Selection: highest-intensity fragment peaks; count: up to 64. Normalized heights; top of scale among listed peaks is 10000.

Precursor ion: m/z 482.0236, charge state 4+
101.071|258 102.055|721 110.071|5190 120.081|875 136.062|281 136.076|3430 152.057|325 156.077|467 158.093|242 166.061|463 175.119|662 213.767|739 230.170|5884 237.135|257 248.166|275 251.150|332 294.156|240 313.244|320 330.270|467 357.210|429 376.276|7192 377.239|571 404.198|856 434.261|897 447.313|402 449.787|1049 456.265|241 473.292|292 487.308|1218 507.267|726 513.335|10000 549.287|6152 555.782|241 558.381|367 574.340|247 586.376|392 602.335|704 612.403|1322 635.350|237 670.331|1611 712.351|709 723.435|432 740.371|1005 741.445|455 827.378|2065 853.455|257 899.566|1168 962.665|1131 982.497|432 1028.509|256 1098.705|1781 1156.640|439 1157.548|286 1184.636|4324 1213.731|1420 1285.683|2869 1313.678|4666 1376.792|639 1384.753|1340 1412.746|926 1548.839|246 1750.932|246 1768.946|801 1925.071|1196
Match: (tmt)-FGDYN(deam)K(tmt)EVHK(tmt) (99%)
PTMs: a TMT 6/10/11-plex tag on the N-terminus, deamidation on N5, a TMT 6/10/11-plex tag on K6 and a TMT 6/10/11-plex tag on K10
Chemical formula: C80[13C]12H140N17[15N]3O24
Monoisotopic mass: 1924.0663 Da
Precursor mass error: -0.5 ppm
Share of listed intensity explained: 80%
Backbone bonds with an ion: 9 of 9
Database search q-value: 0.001
From protein: Ezrin (EZR, P15311)
Residues: 134-143
Taxon: Homo sapiens
Observed mass: 1924.065 Da
Stretches of unproven order: none
Annotated peaks: 376.28 (y1 +K(tmt)) | 513.34 (y2 +H) | 612.40 (y3 +V) | 741.45 (y4 +E) | 1098.71 (y5 +K(tmt)) | 1213.73 (y6 +N(deam)) | 1376.79 (y7 +Y) | 1548.84 (y9 +GD) | 377.24 (b1 +(tmt)-F) | 434.26 (b2 +G) | 549.29 (b3 +D) | 712.35 (b4 +Y) | 827.38 (b5 +N(deam)) | 1184.64 (b6 +K(tmt)) | 1313.68 (b7 +E) | 1412.75 (b8 +V) | 723.44 (y4-H2O) | 1156.64 (a6) | 1285.68 (a7) | 1384.75 (a8) | 1925.07 (precursor) | 237.14 (VH internal) | 473.29 (N(deam)K(tmt) internal) | 487.31 (K(tmt)E internal) | 586.38 (K(tmt)EV internal) | 602.34 (N(deam)K(tmt)E internal) | 102.06 (immonium E) | 110.07 (immonium H) | 120.08 (immonium F) | 136.08 (immonium Y) | 230.17 (cleaved tag)

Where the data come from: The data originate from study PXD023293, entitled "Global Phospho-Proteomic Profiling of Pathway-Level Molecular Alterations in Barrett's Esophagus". The sample originates from Homo sapiens. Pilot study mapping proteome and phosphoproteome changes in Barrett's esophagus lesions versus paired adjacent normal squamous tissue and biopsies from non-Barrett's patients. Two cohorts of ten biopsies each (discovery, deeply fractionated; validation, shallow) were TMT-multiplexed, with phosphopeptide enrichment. Recorded for this sample: material: esophageal biopsy; multiplexed: Barrett's esophagus, paired adjacent normal and non-Barrett's control biopsies. Digestion protease: trypsin. The mass spectrometer was Q Exactive HF-X. Multiply charged fragments may be listed at their singly charged m/z, since the data were charge-deconvoluted.